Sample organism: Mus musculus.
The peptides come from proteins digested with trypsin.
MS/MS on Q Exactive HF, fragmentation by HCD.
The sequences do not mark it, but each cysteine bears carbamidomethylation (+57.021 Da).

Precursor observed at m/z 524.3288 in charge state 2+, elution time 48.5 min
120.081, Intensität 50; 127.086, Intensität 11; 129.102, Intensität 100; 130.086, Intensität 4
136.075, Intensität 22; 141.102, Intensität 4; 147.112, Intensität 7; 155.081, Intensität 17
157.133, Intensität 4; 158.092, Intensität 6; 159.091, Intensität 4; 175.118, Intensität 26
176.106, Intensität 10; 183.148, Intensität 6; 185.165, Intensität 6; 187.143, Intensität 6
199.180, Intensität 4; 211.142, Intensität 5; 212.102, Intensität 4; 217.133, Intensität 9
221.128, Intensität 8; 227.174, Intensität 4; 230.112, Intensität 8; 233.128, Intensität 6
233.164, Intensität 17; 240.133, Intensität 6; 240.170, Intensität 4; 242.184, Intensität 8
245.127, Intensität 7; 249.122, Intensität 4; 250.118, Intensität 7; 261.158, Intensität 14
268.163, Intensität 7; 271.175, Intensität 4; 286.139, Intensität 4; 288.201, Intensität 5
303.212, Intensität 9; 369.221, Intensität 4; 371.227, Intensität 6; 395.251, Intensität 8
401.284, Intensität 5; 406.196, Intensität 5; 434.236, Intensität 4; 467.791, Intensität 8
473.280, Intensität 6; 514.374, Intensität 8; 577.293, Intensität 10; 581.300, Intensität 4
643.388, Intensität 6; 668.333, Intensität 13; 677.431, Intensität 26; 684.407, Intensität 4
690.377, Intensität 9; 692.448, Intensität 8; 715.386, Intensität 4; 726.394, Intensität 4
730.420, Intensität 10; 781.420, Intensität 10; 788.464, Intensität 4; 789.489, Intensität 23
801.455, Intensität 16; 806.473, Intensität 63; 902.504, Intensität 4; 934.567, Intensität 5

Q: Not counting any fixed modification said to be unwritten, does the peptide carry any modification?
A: No modifications to list.

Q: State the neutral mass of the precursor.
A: Evaluating 2 × (m/z − 1.00728) gives 1046.643 Da.

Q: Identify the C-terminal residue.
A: That is arginine (R).

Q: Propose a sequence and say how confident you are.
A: LKEYLLIR [confident]

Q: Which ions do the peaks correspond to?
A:
- immonium Y, 136.075
- y1-17, 158.092
- y1, 175.118
- b2, 242.184
- y2-17, 271.175
- y2, 288.201
- b3, 371.227
- y3, 401.284
- int EYL, 406.196
- y7(2+), 467.791
- y4, 514.374
- y5, 677.431
- y6-18, 788.464
- y6, 806.473
- y7, 934.567

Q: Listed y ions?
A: y1, y2, y3, y4, y5, y6 and y7.